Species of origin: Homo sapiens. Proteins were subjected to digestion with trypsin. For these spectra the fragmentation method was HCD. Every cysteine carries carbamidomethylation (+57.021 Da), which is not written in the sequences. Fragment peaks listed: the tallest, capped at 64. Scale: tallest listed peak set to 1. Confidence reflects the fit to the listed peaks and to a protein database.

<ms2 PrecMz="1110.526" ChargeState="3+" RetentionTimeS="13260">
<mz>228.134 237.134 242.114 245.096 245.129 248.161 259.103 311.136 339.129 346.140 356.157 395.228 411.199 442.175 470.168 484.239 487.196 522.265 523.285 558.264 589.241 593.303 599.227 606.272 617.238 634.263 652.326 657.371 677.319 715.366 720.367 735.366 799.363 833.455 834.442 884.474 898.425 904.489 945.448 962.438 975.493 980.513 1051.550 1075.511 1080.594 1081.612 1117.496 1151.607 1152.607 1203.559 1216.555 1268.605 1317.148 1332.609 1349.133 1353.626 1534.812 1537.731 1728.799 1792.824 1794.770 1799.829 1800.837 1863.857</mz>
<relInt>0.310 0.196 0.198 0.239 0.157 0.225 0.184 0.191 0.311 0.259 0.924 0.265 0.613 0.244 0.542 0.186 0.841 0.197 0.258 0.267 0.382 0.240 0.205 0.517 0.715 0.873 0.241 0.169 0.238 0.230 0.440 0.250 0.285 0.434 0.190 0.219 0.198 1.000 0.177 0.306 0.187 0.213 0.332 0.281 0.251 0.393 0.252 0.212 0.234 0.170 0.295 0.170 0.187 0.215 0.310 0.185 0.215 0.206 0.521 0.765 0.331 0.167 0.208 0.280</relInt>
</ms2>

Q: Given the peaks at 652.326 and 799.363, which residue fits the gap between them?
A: Gap of 147.037 observed, consistent with residue mass 147.035 for methionine (M) with oxidation.

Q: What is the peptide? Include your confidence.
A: PSGNMFPTIGDVHLAPFTDEQLYM(ox)EQFTK
Match probability: 0.99

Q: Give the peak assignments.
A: 248.16 = y2, 395.23 = y3, 523.29 = y4, 652.33 = y5, 799.36 = y6, 962.44 = y7, 1075.51 = y8, 1203.56 = y9, 1332.61 = y10, 1792.82 = y14, 1863.86 = y15, 242.11 = b3, 356.16 = b4, 487.20 = b5, 634.26 = b6, 945.45 = b9, 1117.50 = b11, 1216.56 = b12, 1353.63 = b13, 677.32 = b13^2, 1537.73 = b15, 735.37 = y6-CH4SO, 898.43 = y7-CH4SO, 1268.61 = y10-CH4SO, 1728.80 = y14-CH4SO, 339.13 = b4-NH3, 470.17 = b5-NH3, 617.24 = b6-NH3, 606.27 = a6, 237.13 = internal VH, 245.13 = internal FP, 259.10 = internal SGN, 484.24 = internal PTIGD

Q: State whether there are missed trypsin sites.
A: No.

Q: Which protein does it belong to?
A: Histone-arginine methyltransferase CARM1 (CARM1, Q86X55), residues 281 to 309.

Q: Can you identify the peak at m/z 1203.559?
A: Peak m/z 1203.559 -> y9: the last 9 residues (QLYMEQFTK), charge 1+.